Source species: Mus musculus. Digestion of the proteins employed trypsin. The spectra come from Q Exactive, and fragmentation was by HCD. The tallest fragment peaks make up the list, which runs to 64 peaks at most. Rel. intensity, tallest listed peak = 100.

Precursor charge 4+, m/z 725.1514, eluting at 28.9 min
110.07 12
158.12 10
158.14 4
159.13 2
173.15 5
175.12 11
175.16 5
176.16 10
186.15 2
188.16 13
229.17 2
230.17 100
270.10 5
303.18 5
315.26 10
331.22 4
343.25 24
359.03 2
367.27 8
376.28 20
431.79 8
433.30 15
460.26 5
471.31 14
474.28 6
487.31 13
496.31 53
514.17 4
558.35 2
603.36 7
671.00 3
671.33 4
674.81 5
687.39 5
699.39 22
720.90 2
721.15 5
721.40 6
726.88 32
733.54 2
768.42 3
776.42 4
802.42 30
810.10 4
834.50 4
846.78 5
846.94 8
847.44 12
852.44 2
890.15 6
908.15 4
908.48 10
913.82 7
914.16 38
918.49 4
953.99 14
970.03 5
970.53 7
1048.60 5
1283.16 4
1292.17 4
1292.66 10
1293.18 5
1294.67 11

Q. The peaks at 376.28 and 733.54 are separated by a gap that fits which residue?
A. Subtraction gives 357.26, which matches the residue mass of lysine (K) with a TMT 6/10/11-plex tag (357.26).

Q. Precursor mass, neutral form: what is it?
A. 2896.576 Da, calculated as (m/z − 1.00728) × 4.

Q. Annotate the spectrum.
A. tag ion 230.17, y4++ 496.31, b5 802.42, b1 343.25, y12+++ 699.39, y1 376.28, b2 471.31, b13++ 953.99, y4-H2O++ 487.31, b11++ iso1 847.44, a1 315.26, b11++ 846.94, y2++ 367.27, y3++ 431.79, y6++ 603.36, p-NH3++++ iso2 721.40, b4 687.39, p-NH3++++ iso1 721.15, y12++ 1048.60, b3 558.35, p-NH3++++ 720.90, y16+++ 852.44, y2 733.54

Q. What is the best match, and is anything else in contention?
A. [+229.1629]-LQSEDSTK[+229.1629]SEEVDEEK[+229.1629]K[+229.1629]
Confidence in the match: 99%
Also possible: none close

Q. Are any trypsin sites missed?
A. 2 skipped, after K8 and K16.

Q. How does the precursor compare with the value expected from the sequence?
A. m/z calculated: 725.1495. Resulting error: +2.6 ppm.

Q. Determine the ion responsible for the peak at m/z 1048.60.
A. m/z 1048.60: y12++, the last 12 residues (STKSEEVDEEKK), charge 2+.